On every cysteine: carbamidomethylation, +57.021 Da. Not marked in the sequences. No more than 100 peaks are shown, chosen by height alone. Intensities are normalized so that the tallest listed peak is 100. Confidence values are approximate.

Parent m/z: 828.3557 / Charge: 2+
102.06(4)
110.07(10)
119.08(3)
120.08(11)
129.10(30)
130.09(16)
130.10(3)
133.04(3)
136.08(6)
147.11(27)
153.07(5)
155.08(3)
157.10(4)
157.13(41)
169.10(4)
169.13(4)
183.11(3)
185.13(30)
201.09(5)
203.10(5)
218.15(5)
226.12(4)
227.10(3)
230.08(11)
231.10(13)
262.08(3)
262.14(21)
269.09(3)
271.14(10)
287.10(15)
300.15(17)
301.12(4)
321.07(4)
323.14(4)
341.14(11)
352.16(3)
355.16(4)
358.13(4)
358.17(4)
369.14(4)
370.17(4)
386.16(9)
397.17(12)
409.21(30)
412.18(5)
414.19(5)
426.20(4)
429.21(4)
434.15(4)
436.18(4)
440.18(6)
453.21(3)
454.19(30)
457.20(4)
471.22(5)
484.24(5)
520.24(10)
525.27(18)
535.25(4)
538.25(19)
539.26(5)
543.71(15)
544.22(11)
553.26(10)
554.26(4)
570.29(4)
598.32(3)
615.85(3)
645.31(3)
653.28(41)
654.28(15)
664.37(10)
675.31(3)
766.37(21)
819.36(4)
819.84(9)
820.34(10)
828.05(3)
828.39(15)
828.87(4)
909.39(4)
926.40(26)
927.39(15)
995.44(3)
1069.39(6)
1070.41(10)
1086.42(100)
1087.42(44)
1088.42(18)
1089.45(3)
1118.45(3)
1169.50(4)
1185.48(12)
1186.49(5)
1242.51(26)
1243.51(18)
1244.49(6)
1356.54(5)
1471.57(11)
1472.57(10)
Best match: LADNGVCCIDEFDK [99%]
Theoretical neutral mass: 1654.6967 Da
Precursor mass error: +0.1 ppm
Bond coverage: 12 of 13
Protein: DNA replication licensing factor MCM6 (MCM6, Q14566)
Position in protein: 451-464
Precursor neutral mass: 1654.697 Da
Stretches of unproven order: L1-A2
Fragment matches: 102.06 (imm(E)) | 120.08 (imm(F)) | 129.10 (y1-18) | 130.09 (y1-17) | 130.10 (y1-18 13C) | 133.04 (imm(C(cam))) | 147.11 (y1) | 157.10 (int(GV)) | 157.13 (a2) | 185.13 (b2) | 230.08 (int(DN)) | 262.14 (y2) | 271.14 (int(NGV)) | 287.10 (int(DNG)) | 300.15 (b3) | 301.12 (int(ADN)) | 321.07 (int(CC)) | 358.13 (int(ADNG)) | 386.16 (int(DNGV)) | 397.17 (b4-17) | 409.21 (y3) | 414.19 (b4) | 434.15 (int(CCI)) | 453.21 (b5-18) | 454.19 (b5-17) | 471.22 (b5) | 520.24 (y4-18) | 538.25 (y4) | 539.26 (y4 13C) | 543.71 (y8^2) | 544.22 (y8^2 13C) | 553.26 (b6-17) | 554.26 (b6-17 13C) | 570.29 (b6) | 653.28 (y5) | 654.28 (y5 13C) | 766.37 (y6) | 819.36 (precursor-18^2) | 819.84 (precursor-17^2) | 820.34 (precursor-17^2 13C) | 926.40 (y7) | 927.39 (y7 13C) | 1069.39 (y8-17) | 1086.42 (y8) | 1087.42 (y8 13C) | 1088.42 (y8 13C2) | 1118.45 (b10) | 1185.48 (y9) | 1186.49 (y9 13C) | 1242.51 (y10) | 1243.51 (y10 13C) | 1356.54 (y11) | 1471.57 (y12) | 1472.57 (y12 13C)

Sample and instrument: The sample derives from Homo sapiens. The sample: material: colorectal tissue, microdissected cells (FFPE); clinical group: cancer. Ions fragmented via HCD.